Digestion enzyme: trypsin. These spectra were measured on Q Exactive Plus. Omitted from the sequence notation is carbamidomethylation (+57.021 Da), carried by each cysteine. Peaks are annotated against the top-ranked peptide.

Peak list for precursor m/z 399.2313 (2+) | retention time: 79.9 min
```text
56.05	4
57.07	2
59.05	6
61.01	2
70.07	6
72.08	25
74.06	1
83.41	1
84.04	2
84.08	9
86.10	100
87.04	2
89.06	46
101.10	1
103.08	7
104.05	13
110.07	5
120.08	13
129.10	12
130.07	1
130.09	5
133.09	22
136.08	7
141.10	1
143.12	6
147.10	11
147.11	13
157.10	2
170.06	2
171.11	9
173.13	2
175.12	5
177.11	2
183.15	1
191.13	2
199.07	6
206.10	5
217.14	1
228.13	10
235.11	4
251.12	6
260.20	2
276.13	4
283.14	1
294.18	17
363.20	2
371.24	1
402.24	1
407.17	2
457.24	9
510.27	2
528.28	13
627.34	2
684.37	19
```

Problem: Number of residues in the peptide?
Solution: Length: 7 residues.

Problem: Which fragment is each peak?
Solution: y_1 +K 147.11; y_2 +F 294.18; y_3 +Y 457.24; y_4 +A 528.28; y_5 +V 627.34; y_6 +G 684.37; b_2 +LG 171.11; y_1-H2O 129.10; y_1-NH3 130.09; y_4-H2O 510.27; a_2 143.12; GV internal 157.10; GVA internal 228.13; AY internal 235.11; imm V 72.08; imm K-NH3 84.08; imm L/I 86.10; imm F 120.08; imm Y 136.08

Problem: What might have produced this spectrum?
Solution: LGVAYFK - 0.99

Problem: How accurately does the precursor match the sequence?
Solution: Theoretical m/z 399.2314; mass error -0.3 ppm.

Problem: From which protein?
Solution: Pigment epithelium-derived factor (SERPINF1, Q95121, Bos taurus), residues 206 to 212.